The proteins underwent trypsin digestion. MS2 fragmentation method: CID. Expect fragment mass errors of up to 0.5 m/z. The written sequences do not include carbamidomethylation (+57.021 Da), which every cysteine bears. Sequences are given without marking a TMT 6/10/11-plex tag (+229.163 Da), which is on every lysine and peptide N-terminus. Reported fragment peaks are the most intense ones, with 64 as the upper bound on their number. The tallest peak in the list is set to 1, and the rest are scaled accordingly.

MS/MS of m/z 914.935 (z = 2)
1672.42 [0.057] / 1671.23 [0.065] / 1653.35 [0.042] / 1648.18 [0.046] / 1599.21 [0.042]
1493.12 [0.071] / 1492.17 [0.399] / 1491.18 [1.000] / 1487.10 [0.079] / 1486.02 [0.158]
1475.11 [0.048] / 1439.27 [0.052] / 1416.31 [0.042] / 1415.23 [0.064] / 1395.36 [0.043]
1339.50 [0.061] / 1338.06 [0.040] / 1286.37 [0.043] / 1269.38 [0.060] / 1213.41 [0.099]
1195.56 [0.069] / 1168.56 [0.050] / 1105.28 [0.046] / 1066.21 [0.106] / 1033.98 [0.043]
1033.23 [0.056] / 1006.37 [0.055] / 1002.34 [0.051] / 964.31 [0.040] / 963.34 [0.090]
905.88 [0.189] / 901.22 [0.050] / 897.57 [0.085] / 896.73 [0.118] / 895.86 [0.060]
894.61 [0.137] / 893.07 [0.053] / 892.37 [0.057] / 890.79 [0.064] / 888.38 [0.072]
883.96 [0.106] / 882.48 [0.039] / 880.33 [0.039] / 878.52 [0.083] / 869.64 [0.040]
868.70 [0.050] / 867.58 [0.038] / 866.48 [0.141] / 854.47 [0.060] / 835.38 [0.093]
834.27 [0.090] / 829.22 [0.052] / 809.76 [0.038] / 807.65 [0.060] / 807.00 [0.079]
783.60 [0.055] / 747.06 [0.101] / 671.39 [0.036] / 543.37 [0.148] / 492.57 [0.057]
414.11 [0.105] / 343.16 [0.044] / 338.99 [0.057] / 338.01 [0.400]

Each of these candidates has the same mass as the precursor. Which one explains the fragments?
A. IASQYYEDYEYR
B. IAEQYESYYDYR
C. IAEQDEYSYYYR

B, i.e. IAEQYESYYDYR. Matches among the b and y ions: 6 for A, 13 for B and 9 for C.

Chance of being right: 99%
Marked peaks: 338.01 y2, 343.16 b1, 414.11 b2, 543.37 b3, 671.39 b4, 834.27 b5, 905.88 prec-H2O++, 963.34 b6, 964.31 b6 13C, 1195.56 b8-H2O, 1213.41 b8, 1269.38 y9-NH3, 1286.37 y9